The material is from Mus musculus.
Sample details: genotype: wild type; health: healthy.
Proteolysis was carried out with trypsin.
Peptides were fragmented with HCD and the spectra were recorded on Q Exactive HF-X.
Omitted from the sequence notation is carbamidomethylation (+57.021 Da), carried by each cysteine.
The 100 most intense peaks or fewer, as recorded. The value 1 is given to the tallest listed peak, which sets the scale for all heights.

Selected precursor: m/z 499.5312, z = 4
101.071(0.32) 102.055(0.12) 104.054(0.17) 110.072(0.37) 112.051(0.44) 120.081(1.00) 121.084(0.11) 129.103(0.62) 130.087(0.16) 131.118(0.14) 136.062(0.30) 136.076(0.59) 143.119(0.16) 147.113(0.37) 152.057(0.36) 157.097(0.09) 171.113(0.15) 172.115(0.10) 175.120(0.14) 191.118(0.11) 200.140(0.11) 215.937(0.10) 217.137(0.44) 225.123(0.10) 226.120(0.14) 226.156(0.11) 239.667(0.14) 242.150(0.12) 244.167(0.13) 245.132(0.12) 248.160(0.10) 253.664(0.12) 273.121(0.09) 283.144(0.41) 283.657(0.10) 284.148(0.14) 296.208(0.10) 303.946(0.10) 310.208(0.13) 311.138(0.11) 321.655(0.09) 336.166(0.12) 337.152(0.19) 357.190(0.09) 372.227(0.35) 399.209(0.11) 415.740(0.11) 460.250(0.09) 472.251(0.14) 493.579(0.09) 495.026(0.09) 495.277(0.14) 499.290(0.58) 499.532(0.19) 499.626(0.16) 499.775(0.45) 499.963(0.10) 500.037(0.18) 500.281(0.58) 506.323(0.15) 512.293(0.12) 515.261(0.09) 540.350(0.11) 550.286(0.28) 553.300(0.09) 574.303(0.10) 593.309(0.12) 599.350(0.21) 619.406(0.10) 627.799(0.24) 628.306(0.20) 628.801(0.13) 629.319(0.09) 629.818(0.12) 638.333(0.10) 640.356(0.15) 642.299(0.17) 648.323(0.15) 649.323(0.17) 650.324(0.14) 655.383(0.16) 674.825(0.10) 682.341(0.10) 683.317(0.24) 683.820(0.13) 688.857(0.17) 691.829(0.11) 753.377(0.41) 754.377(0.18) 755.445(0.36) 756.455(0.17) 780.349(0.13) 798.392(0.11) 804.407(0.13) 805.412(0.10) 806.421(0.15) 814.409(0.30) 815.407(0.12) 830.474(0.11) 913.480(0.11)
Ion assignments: 175.120 y1 +R | 399.209 y3 +HS | 512.293 y4 +L | 640.356 y5 +Q | 574.303 y9++ | 638.333 y10++ +Q | 688.857 y11++ +T | 506.323 b4 | 253.664 b4++ | 619.406 b5 +L | 310.208 b5++ | 553.300 b9++ | 495.277 b12+++ +LHQ | 629.319 y10-H2O++ | 629.818 y10-NH3++ | 495.026 parent-H2O++++ | 499.532 parent++++ | 101.071 immonium Q | 102.055 immonium E | 110.072 immonium H
Peptide call: HRLVLTQEQLHQLHSR (0.90)
Modifications: none
Share of listed intensity explained: 15%
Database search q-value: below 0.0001
Protein match: Dynactin subunit 1 (Dctn1, O08788)
Precursor neutral mass: 1994.096 Da
Order not shown by the fragments: H1-V4, E8-Q9, L10-H11, H14-S15